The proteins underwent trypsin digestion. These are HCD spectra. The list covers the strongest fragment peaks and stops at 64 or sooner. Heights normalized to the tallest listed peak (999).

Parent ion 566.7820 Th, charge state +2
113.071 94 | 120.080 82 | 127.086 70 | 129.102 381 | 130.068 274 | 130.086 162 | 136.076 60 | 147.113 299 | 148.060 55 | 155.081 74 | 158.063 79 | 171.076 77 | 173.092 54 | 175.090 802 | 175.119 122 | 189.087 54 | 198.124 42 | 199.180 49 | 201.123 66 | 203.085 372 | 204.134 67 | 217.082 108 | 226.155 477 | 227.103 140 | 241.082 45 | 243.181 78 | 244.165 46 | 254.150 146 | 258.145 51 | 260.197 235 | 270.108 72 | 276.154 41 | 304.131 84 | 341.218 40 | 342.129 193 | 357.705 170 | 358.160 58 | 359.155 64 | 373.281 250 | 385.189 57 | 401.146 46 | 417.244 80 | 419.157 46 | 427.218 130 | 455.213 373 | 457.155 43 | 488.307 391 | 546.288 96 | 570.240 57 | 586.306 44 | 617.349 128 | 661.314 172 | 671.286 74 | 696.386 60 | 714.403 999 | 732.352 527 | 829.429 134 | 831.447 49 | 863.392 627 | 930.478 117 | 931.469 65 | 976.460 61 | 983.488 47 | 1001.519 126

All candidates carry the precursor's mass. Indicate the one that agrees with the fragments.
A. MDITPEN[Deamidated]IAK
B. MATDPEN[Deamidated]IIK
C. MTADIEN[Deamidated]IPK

B; MATDPEN[Deamidated]IIK. Matched b and y ion counts: 2 for A, 13 for B and 8 for C.

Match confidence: 99%
Annotation:
129.10  y1-H2O
130.09  y1-NH3
147.11  y1
155.08  int AT-H2O
173.09  int AT
175.09  a2
189.09  int TD-CO
203.09  b2
217.08  int TD
227.10  int PE
260.20  y2
304.13  b3
342.13  int DPE
357.71  y6++
358.16  int EN[Deamidated]I
373.28  y3
401.15  b4-H2O
419.16  b4
455.21  int PEN[Deamidated]I
457.16  int DPEN[Deamidated]
488.31  y4
617.35  y5
696.39  y6-H2O
714.40  y6
829.43  y7
930.48  y8
1001.52  y9